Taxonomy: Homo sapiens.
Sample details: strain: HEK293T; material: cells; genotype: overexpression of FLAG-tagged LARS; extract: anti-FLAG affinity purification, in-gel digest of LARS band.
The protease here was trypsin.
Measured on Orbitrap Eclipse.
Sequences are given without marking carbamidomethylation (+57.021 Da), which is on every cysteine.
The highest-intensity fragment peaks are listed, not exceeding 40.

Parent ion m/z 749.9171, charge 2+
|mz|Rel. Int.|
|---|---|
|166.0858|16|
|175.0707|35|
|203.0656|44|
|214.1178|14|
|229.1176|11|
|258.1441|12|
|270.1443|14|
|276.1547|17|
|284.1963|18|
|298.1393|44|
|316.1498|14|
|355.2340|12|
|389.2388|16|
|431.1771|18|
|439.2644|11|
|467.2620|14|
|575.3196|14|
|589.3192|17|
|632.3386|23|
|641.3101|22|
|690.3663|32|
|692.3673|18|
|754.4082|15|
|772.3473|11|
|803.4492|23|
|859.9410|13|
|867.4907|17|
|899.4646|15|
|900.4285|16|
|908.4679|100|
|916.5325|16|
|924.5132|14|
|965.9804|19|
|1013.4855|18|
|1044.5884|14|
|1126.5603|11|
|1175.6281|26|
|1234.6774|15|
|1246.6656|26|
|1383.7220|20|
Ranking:
- GLIAEAAQLGPVGGVF (strong)
Mods: none
Calculated mass: 1497.8191 Da
Backbone bonds with an ion: 7 of 15
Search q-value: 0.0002
Species: Homo sapiens
Measured neutral mass: 1497.820 Da
Order not shown by the fragments: G1-I3, E5-Q8, P11-G14
Marked peaks:
  166.09 y1
  575.32 y6
  632.34 y7
  284.20 b3
  355.23 b4
  754.41 b8
  867.49 b9
  924.51 b10
  1234.68 b14